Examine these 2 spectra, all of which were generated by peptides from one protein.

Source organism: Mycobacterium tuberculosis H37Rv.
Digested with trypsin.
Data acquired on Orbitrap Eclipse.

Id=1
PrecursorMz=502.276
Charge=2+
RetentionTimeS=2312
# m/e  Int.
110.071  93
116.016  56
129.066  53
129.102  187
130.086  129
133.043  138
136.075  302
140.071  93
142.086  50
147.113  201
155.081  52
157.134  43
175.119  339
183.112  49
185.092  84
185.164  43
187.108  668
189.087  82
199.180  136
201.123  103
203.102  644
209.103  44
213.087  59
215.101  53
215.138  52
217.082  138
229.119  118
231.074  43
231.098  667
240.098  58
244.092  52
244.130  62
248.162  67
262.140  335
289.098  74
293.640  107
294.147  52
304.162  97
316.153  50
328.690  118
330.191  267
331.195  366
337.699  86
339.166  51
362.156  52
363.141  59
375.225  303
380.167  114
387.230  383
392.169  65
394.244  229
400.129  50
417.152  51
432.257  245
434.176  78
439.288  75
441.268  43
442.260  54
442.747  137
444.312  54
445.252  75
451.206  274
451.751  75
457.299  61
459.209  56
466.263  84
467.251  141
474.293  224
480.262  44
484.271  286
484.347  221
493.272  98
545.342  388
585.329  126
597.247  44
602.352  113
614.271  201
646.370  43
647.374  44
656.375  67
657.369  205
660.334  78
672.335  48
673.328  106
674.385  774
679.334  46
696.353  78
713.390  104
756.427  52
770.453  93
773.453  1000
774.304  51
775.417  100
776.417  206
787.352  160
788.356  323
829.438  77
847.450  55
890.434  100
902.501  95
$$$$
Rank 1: TEVELKER, probability 99%
Ion assignments: 175.119 [y1 +R]; 304.162 [y2 +E]; 432.257 [y3 +K]; 545.342 [y4 +L]; 674.385 [y5 +E]; 337.699 [y5++]; 773.453 [y6 +V]; 387.230 [y6++]; 902.501 [y7 +E]; 451.751 [y7++]; 231.098 [b2 +TE]; 459.209 [b4 +VE]; 829.438 [b7 +LKE]; 656.375 [y5-H2O]; 328.690 [y5-H2O++]; 756.427 [y6-NH3]; 442.747 [y7-H2O++]; 213.087 [b2-H2O]; 203.102 [a2]; 493.272 [p-H2O++]

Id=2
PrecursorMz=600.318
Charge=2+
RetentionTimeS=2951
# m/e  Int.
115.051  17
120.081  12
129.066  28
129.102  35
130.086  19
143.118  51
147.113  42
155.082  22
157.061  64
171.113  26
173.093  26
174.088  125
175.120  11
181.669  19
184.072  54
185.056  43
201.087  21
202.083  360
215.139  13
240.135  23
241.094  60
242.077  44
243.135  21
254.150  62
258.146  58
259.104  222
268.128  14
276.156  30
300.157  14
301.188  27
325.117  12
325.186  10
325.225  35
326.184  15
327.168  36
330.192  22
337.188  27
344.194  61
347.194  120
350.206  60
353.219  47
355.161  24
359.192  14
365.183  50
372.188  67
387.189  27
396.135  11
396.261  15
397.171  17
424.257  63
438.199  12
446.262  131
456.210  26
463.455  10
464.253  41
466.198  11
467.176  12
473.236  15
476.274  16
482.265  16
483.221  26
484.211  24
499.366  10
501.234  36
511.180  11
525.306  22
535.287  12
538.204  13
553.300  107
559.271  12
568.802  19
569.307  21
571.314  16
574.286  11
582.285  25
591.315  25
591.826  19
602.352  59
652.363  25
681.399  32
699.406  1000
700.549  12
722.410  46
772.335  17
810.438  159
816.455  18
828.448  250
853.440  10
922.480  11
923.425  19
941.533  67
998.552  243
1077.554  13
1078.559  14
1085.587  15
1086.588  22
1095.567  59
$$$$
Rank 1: NSGLEPGVVAEK, probability 99%
Ion assignments: 147.113 [y1 +K]; 276.156 [y2 +E]; 347.194 [y3 +A]; 446.262 [y4 +V]; 602.352 [y6 +GV]; 699.406 [y7 +P]; 350.206 [y7++]; 828.448 [y8 +E]; 941.533 [y9 +L]; 998.552 [y10 +G]; 1085.587 [y11 +S]; 202.083 [b2 +NS]; 259.104 [b3 +G]; 372.188 [b4 +L]; 501.234 [b5 +E]; 853.440 [b9]; 129.102 [y1-H2O]; 130.086 [y1-NH3]; 258.146 [y2-H2O]; 681.399 [y7-H2O]; 810.438 [y8-H2O]; 184.072 [b2-H2O]; 185.056 [b2-NH3]; 241.094 [b3-H2O]; 242.077 [b3-NH3]; 355.161 [b4-NH3]; 483.221 [b5-H2O]; 174.088 [a2]; 344.194 [a4]; 473.236 [a5]; 591.315 [p-H2O++]; 143.118 [internal-GL-CO]; 155.082 [internal-PG]; 171.113 [internal-GL]; 173.093 [internal-AE-CO]; 201.087 [internal-AE]; 215.139 [internal-LE-CO]; 243.135 [internal-LE]; 254.150 [internal-PGV]; 300.157 [internal-GLE]; 353.219 [internal-PGVV]; 387.189 [internal-SGLE]; 424.257 [internal-PGVVA]; 553.300 [internal-PGVVAE]

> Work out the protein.
Chaperonin GroEL 2 (groEL2, P9WPE7).

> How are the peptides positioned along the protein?
TEVELKER (383-390), NSGLEPGVVAEK (454-465).

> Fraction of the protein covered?
The protein has 540 residues and they cover 20 of them (4%).